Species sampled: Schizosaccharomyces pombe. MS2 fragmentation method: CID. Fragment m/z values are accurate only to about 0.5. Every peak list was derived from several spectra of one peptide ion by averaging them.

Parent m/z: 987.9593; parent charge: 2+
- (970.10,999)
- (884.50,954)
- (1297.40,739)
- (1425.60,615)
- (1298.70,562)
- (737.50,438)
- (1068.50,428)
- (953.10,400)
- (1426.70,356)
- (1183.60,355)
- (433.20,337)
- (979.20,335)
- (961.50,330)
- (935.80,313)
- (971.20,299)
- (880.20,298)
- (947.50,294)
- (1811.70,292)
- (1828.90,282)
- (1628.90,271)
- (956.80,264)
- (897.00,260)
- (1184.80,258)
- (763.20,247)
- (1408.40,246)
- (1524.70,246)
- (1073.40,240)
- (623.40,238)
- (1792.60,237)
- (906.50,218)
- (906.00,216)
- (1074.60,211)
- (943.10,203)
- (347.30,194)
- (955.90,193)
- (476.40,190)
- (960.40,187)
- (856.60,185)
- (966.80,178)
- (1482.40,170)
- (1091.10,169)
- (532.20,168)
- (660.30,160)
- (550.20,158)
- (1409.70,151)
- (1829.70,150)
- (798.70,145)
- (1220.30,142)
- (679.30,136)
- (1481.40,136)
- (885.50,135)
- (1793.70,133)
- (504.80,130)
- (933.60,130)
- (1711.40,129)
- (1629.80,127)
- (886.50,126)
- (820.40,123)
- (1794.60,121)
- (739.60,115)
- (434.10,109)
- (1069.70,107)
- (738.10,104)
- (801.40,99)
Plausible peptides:
  ESYAVQNDAIM(ox)NFETVK	99%
Modified residues: oxidation on M11 | Molecular formula: C85H131N21O31S | Monoisotopic mass: 1973.9041 Da | Matched intensity: 53% | Cleavages seen: 13 of 16 | Protein: Heavy metal tolerance protein (hmt1, Q02592) | Protein positions: 442-458 | Organism: Schizosaccharomyces pombe | Stretches of unproven order: E1-S2, A9-I10, T15-V16
What each peak is: [(347.30, "y(3) +TVK"), (476.40, "y(4) +E"), (623.40, "y(5) +F"), (737.50, "y(6) +N"), (884.50, "y(7) +M(ox)"), (1068.50, "y(9) +AI"), (1183.60, "y(10) +D"), (1297.40, "y(11) +N"), (1425.60, "y(12) +Q"), (1524.70, "y(13) +V"), (763.20, "y(13)^2"), (798.70, "y(14)^2 +A"), (880.20, "y(15)^2 +Y"), (550.20, "b(5)"), (1628.90, "b(14)"), (1828.90, "b(16) +TV"), (433.20, "b(4)-H2O"), (532.20, "b(5)-H2O"), (660.30, "b(6)-H2O"), (960.40, "b(9)-H2O"), (961.50, "b(9)-NH3"), (1073.40, "b(10)-H2O"), (1811.70, "b(16)-NH3"), (979.20, "parent-H2O^2"), (434.10, "b(4)-H2O 13C"), (885.50, "y(7) 13C"), (1069.70, "y(9) 13C"), (1426.70, "y(12) 13C"), (1629.80, "b(14) 13C")]